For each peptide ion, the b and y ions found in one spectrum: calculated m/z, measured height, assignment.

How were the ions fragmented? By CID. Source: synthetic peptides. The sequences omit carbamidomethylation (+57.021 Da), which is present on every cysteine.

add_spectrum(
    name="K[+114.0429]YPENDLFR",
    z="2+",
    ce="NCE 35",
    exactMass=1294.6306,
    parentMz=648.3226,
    mass_to_charge=[322.19,406.21,435.27,445.72,550.30,632.30,664.34,793.38,861.37,890.44,974.46,1053.50,1121.53],
    relInt=[0.01,0.34,0.04,0.01,0.01,0.01,0.03,0.01,0.02,1.00,0.01,0.02,0.01],
    label=["y2","b2","y3","y7^2+","y4","b4","y5","y6","b6","y7","b7","y8","b8"]
)

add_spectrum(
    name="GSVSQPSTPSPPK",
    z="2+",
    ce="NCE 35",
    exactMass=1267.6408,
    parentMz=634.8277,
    mass_to_charge=[244.17,313.68,331.16,341.22,357.20,405.72,428.25,459.22,469.75,525.30,556.27,562.80,606.32,626.35,713.38,744.35,810.44,928.44,938.49,1025.49,1122.54],
    relInt=[0.03,0.14,0.08,0.07,0.01,0.02,0.02,0.21,0.03,0.13,0.02,0.04,0.36,0.44,0.02,0.05,1.00,0.05,0.21,0.01,0.03],
    label=["y2","y6^2+","b4","y3","y7^2+","y8^2+","y4","b5","y9^2+","y5","b6","y11^2+","y12^2+","y6","y7","b8","y8","b10","y9","b11","b12"]
)

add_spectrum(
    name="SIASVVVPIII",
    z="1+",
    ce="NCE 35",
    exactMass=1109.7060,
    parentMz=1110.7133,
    mass_to_charge=[455.32,458.26,554.39,557.33,653.46,656.40,752.53,753.45,839.56,866.53,910.60,979.62,1023.68],
    relInt=[0.39,0.04,0.17,0.21,0.08,0.72,0.05,0.07,0.08,0.27,0.08,1.00,0.25],
    label=["y4","b5","y5","b6","y6","b7","y7","b8","y8","b9","y9","b10","y10"]
)

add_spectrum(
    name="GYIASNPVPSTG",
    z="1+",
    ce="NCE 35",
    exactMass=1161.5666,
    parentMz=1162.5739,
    mass_to_charge=[361.17,557.29,606.29,671.34,703.34,758.37,802.41,829.41,899.46,942.49,986.49,1087.54,1105.55],
    relInt=[0.09,0.35,0.07,0.11,0.01,0.04,1.00,0.07,0.05,0.04,0.07,0.24,0.01],
    label=["y4","y6","b6","y7","b7","y8","b8","y9","b9","y10","b10","b11","y11"]
)

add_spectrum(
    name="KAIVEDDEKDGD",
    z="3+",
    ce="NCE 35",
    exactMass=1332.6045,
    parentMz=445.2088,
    mass_to_charge=[134.04,157.12,191.07,200.14,206.65,217.60,271.17,282.12,306.09,313.22,328.68,339.63,386.20,397.15,412.29,434.19,450.72,461.67,511.20,514.77,541.33,563.23,567.74,572.28,600.79,603.26,656.36,678.26,771.39,793.28,900.43],
    relInt=[0.03,0.01,0.03,0.05,0.06,0.02,0.40,0.13,0.09,0.36,0.26,0.43,0.38,0.61,0.90,1.00,0.06,0.18,0.23,0.16,0.64,0.60,0.09,0.17,0.35,0.14,0.23,0.26,0.09,0.20,0.01],
    label=["y1","b3^2+","y2","b2","b4^2+","y4^2+","b5^2+","y5^2+","y3","b3","b6^2+","y6^2+","b7^2+","y7^2+","b4","y4","b8^2+","y8^2+","y9^2+","b9^2+","b5","y5","y10^2+","b10^2+","b11^2+","y11^2+","b6","y6","b7","y7","b8"]
)

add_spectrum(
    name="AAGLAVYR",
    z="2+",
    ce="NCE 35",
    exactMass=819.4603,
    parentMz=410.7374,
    mass_to_charge=[143.08,175.12,200.10,254.65,311.19,313.19,338.18,339.70,375.22,384.22,437.25,483.29,508.29,621.37,646.36,678.39,749.43],
    relInt=[0.14,0.06,0.09,0.01,0.01,0.43,0.15,0.10,0.06,0.25,0.39,0.12,1.00,0.05,0.03,0.56,0.02],
    label=["b2","y1","b3","y4^2+","y5^2+","b4","y2","y6^2+","y7^2+","b5","y3","b6","y4","y5","b7","y6","y7"]
)

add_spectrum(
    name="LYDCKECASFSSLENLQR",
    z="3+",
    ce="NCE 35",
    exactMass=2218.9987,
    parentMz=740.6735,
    mass_to_charge=[277.15,303.18,330.18,386.72,392.18,416.26,430.24,473.75,485.19,520.71,530.30,547.29,552.21,564.23,590.80,626.32,637.76,659.35,680.31,681.28,706.34,724.79,770.86,772.43,781.34,809.35,834.90,845.86,859.46,902.88,914.92,946.50,959.42,969.38,972.43,1023.45,1040.42,1053.96,1093.56,1127.45,1180.60,1251.63,1274.52,1361.55],
    relInt=[0.07,0.18,0.03,0.02,0.06,0.10,0.04,0.11,0.04,0.07,0.46,0.10,0.07,0.15,0.07,0.09,0.31,1.00,0.09,0.34,0.16,0.20,0.02,0.75,0.38,0.08,0.09,0.49,0.38,0.16,0.13,0.48,0.49,0.06,0.68,0.47,0.14,0.05,0.08,0.10,0.06,0.01,0.08,0.02],
    label=["b2","y2","y5^2+","y6^2+","b3","y3","y7^2+","y8^2+","b7^2+","b8^2+","y4","y9^2+","b4","b9^2+","y10^2+","y11^2+","b10^2+","y5","b5","b11^2+","y12^2+","b12^2+","y13^2+","y6","b13^2+","b6","y14^2+","b14^2+","y7","b15^2+","y15^2+","y8","b16^2+","b7","y16^2+","b17^2+","b8","y17^2+","y9","b9","y10","y11","b10","b11"]
)

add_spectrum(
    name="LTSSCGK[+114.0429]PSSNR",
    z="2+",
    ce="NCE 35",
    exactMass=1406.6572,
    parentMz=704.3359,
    mass_to_charge=[215.14,289.16,376.19,389.20,430.22,510.24,549.23,553.75,560.28,597.27,606.26,647.79,802.42,848.39,859.44,1019.47,1032.48,1106.50,1193.53,1294.58],
    relInt=[0.01,0.02,0.02,0.01,0.02,0.02,0.02,0.05,1.00,0.24,0.04,0.11,0.02,0.46,0.12,0.06,0.03,0.03,0.07,0.01],
    label=["b2","y2","y3","b4","y7^2+","y8^2+","b5","y9^2+","y5","y10^2+","b6","y11^2+","y6","b7","y7","y8","b9","y9","y10","y11"]
)

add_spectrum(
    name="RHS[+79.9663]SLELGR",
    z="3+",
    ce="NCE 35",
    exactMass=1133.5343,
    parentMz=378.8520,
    mass_to_charge=[147.59,173.12,175.12,231.09,232.14,237.64,274.60,294.17,331.14,337.70,345.22,395.67,452.21,461.17,474.27,480.72,489.72,548.20,587.35,661.28,674.38,790.32],
    relInt=[0.05,0.14,0.04,0.05,0.35,0.02,0.12,0.30,0.31,0.15,0.85,0.68,0.17,0.02,1.00,0.01,0.04,0.03,0.09,0.05,0.11,0.04],
    label=["b2^2+","y3^2+","y1","b3^2+","y2","y4^2+","b4^2+","b2","b5^2+","y6^2+","y3","b6^2+","b7^2+","b3","y4","b8^2+","y8^2+","b4","y5","b5","y6","b6"]
)

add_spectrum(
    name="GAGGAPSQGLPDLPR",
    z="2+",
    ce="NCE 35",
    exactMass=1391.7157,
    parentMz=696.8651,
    mass_to_charge=[243.11,272.17,314.15,385.26,498.23,500.28,540.30,575.81,597.34,604.33,626.29,632.84,668.35,683.31,710.42,767.44,796.39,895.50,982.53,1008.47,1079.58,1121.56],
    relInt=[0.02,0.10,0.14,0.14,0.02,0.02,0.77,0.05,1.00,0.01,0.06,0.10,0.04,0.02,0.05,0.22,0.37,0.06,0.04,0.07,0.66,0.10],
    label=["b4","y2","b5","y3","b7","y4","y10^2+","y11^2+","y5","y12^2+","b8","y13^2+","y14^2+","b9","y6","y7","b10","y8","y9","b12","y10","b13"]
)

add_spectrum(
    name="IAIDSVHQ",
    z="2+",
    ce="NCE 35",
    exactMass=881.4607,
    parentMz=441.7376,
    mass_to_charge=[147.08,185.13,284.14,298.21,349.68,368.70,383.20,385.20,413.24,470.24,500.27,585.26,599.34,698.35,736.40,769.38],
    relInt=[0.02,0.39,0.04,0.08,0.17,0.01,0.04,0.02,0.08,0.10,0.01,0.41,0.02,1.00,0.04,0.15],
    label=["y1","b2","y2","b3","y6^2+","b7^2+","y3","y7^2+","b4","y4","b5","y5","b6","y6","b7","y7"]
)

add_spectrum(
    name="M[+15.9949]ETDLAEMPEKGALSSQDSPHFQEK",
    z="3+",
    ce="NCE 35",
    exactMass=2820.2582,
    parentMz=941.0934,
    mass_to_charge=[276.16,277.09,344.67,378.13,404.21,436.72,493.16,494.23,551.28,558.26,601.78,606.24,645.29,646.28,674.79,677.28,688.34,701.83,710.31,737.35,765.86,766.85,785.39,806.32,810.37,829.91,853.88,872.43,894.43,975.43,987.45,1008.48,1018.94,1034.42,1067.47,1073.00,1108.52,1115.51,1136.00,1163.46,1165.06,1202.54,1209.53,1222.57,1273.56,1289.58,1291.55,1338.08,1348.58,1402.66,1419.61,1530.72,1532.70,1619.73,1706.76],
    relInt=[0.03,0.03,0.03,0.03,0.06,0.04,0.11,0.10,0.20,0.03,0.10,0.14,0.13,0.08,0.03,0.10,0.14,0.07,0.06,0.08,0.11,0.11,0.42,0.17,0.10,0.11,0.17,0.45,0.07,0.04,0.38,0.66,0.03,0.04,0.03,0.70,1.00,0.17,0.10,0.04,0.55,0.24,0.25,0.46,0.62,0.25,0.07,0.15,0.06,0.07,0.07,0.04,0.10,0.03,0.03],
    label=["y2","b2","y5^2+","b3","y3","y7^2+","b4","y8^2+","y4","y9^2+","y10^2+","b5","y11^2+","b11^2+","b12^2+","b6","y5","y12^2+","b13^2+","y13^2+","y14^2+","b14^2+","y6","b7","b15^2+","y15^2+","b16^2+","y7","y16^2+","b18^2+","y8","y18^2+","b19^2+","b9","b20^2+","y19^2+","y20^2+","y9","b21^2+","b10","y21^2+","y10","b22^2+","y22^2+","b23^2+","y11","b11","b24^2+","b12","y12","b13","y14","b14","b15","b16"]
)